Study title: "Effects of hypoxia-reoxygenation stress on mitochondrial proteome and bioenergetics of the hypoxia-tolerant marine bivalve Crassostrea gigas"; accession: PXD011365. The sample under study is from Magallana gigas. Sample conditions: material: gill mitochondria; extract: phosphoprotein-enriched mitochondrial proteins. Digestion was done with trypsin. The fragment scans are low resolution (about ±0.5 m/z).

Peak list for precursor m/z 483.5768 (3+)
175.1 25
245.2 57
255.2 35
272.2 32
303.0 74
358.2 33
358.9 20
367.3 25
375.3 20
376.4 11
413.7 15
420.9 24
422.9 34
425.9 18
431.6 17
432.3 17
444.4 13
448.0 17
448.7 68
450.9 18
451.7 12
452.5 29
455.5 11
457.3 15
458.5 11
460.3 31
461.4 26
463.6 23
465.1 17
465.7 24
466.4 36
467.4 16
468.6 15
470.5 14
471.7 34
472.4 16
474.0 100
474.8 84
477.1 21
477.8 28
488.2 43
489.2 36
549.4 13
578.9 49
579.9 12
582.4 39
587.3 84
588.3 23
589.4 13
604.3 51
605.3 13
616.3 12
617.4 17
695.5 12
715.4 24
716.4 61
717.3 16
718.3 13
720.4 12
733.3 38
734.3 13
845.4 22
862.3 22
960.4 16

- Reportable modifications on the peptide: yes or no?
  No.

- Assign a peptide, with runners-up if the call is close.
  RMSIVEEDGEKR, confident, 99%

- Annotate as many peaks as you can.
  y1 (175.1) | b6²⁺ or y9³⁺ (358.9) | y6²⁺ (367.3) | b3 (375.3) | y7²⁺ or y11³⁺ (431.6) | y3 (432.3) | p-H2O³⁺ (477.8) | b4 (488.2) | y4 (489.2) | b5 (587.3) | b5 iso1 (588.3) | y5 (604.3) | y5 iso1 (605.3) | b6 (716.4) | b6 iso1 (717.3) | y6 (733.3) | y6 iso1 (734.3) | b7 (845.4) | y7 (862.3) | b8 (960.4)

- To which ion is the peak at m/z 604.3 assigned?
  The ion y5 accounts for m/z 604.3: the last 5 residues (DGEKR), charge 1+.

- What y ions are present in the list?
  y1, y3, y4, y5, y6 and y7.